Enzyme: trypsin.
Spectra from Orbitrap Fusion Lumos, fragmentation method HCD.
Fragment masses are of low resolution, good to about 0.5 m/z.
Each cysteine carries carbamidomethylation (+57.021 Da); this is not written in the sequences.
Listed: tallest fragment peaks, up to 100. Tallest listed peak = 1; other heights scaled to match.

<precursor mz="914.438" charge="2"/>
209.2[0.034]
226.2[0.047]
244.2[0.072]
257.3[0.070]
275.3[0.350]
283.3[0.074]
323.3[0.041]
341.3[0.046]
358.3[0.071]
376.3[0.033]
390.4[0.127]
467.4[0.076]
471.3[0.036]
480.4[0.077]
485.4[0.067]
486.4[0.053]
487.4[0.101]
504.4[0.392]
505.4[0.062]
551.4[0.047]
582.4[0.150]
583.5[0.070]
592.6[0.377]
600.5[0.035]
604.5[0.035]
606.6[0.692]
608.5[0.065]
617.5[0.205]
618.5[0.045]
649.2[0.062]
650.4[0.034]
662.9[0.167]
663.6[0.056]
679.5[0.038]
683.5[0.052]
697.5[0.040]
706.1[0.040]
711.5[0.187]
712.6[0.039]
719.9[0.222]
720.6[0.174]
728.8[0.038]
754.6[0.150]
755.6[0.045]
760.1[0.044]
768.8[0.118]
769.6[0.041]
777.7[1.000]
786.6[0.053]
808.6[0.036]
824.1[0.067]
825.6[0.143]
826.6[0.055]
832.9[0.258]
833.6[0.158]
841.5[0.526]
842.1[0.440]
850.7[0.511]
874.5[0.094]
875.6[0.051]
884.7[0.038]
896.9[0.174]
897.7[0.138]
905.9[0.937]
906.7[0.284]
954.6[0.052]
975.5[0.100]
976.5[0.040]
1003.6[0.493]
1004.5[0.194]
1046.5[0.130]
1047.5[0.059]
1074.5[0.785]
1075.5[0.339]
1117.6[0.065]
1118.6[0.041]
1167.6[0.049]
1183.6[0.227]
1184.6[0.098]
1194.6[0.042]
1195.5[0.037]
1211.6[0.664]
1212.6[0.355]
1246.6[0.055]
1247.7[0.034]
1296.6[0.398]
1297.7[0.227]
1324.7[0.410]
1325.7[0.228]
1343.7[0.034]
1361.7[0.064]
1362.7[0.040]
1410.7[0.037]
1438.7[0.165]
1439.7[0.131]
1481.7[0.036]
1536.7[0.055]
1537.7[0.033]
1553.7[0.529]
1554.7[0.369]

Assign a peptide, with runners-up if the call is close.
YFRDEYEAHINDKK
Chance of being right: 0.99

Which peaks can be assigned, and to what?
275.3 is y2, 390.4 is y3, 504.4 is y4, 617.5 is y5, 754.6 is y6, 825.6 is y7, 954.6 is y8, 1117.6 is y9, 1246.6 is y10, 1361.7 is y11, 467.4 is b3, 582.4 is b4, 711.5 is b5, 874.5 is b6, 1003.6 is b7, 1074.5 is b8, 1211.6 is b9, 606.6 is b9^2+, 1324.7 is b10, 662.9 is b10^2+, 1438.7 is b11, 719.9 is b11^2+, 1553.7 is b12, 777.7 is b12^2+, 841.5 is b13^2+, 257.3 is y2-H2O, 487.4 is y4-NH3, 600.5 is y5-NH3, 808.6 is y7-NH3, 1343.7 is y11-H2O, 1194.6 is b9-NH3, 1536.7 is b12-NH3, 283.3 is a2, 683.5 is a5, 975.5 is a7, 1046.5 is a8, 1183.6 is a9, 1410.7 is a11, 505.4 is y4 iso1, 583.5 is b4 iso1, 618.5 is y5 iso1, 712.6 is b5 iso1, 755.6 is y6 iso1, 826.6 is y7 iso1, 875.6 is b6 iso1, 1004.5 is b7 iso1, 1075.5 is b8 iso1, 1118.6 is y9 iso1, 1195.5 is b9-NH3 iso1, 1212.6 is b9 iso1, 1247.7 is y10 iso1, 1325.7 is b10 iso1, 1362.7 is y11 iso1, 1439.7 is b11 iso1, 1537.7 is b12-NH3 iso1, 1554.7 is b12 iso1

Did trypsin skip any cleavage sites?
Missed cleavages: 2; C-terminal to R3 and K13.